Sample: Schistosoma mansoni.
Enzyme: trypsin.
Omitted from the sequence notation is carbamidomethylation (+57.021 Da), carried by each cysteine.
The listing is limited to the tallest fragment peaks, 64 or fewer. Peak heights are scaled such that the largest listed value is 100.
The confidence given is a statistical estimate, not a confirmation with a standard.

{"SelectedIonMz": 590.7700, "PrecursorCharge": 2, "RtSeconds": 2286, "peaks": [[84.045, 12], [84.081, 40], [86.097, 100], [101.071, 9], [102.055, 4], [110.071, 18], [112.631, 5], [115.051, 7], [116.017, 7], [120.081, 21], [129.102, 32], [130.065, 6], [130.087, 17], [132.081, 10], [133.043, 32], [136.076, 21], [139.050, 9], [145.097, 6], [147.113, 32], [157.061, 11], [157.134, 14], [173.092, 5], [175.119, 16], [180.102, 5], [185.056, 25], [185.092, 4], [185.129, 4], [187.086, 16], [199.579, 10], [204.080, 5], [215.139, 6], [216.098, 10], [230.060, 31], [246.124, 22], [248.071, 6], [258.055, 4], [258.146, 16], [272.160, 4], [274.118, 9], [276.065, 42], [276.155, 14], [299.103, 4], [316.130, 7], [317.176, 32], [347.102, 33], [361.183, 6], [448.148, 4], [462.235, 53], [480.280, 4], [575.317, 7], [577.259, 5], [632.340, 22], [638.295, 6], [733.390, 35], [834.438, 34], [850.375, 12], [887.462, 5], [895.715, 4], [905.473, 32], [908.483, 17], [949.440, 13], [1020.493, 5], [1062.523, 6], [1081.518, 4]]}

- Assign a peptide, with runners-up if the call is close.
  {"CDATTGIWEK": "secure"}

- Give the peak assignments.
  - imm E-H2O, 84.05
- imm K-NH3, 84.08
- imm L/I, 86.10
- imm E, 102.06
- y(1)-H2O, 129.10
- y(1)-NH3, 130.09
- a(1), 133.04
- int. AT-CO, 145.10
- y(1), 147.11
- int. AT, 173.09
- a(2), 248.07
- b(2)-H2O, 258.06
- y(2)-H2O, 258.15
- b(2), 276.07
- y(2), 276.16
- int. WE, 316.13
- b(3), 347.10
- b(4), 448.15
- y(3), 462.24
- y(4), 575.32
- y(5), 632.34
- y(6), 733.39
- y(7), 834.44
- y(8)-H2O, 887.46
- y(8), 905.47
- y(9), 1020.49
Probable co-eluting peptide: IASGQDHLVCLTDEGR (3+), giving y(1) 175.12, b(2) 185.13, b(3) 272.16, y(3) 361.18, y(5) 577.26, y(7) 850.38, y(8) 949.44, y(9) 1062.52